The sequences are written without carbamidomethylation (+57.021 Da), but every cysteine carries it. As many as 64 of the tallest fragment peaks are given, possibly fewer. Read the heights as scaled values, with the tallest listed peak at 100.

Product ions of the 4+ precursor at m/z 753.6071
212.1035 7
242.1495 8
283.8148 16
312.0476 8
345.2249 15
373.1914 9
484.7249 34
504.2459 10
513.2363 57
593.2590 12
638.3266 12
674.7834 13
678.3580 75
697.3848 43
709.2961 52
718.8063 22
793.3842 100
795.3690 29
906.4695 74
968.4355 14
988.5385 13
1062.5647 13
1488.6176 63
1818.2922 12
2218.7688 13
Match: APAM(ox)M(ox)AGHSLGEYSALVCAGVIDFADAVR (very likely)
Monoisotopic mass: 3010.3987 Da
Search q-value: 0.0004
Order not shown by the fragments: A1-E12, S14-A19, G20-V21, F24-D26, A27-R29
Explained peaks:
345.2249  y3
373.1914  internal-LVC
593.2590  b12^2
674.7834  b13^2
678.3580  y6
709.2961  b14-H2O^2
793.3842  y7
906.4695  y8
1062.5647  y10
1488.6176  b15-H2O

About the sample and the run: Experimental condition: organism: Bacillus sp. Enzymatic digestion was performed using trypsin.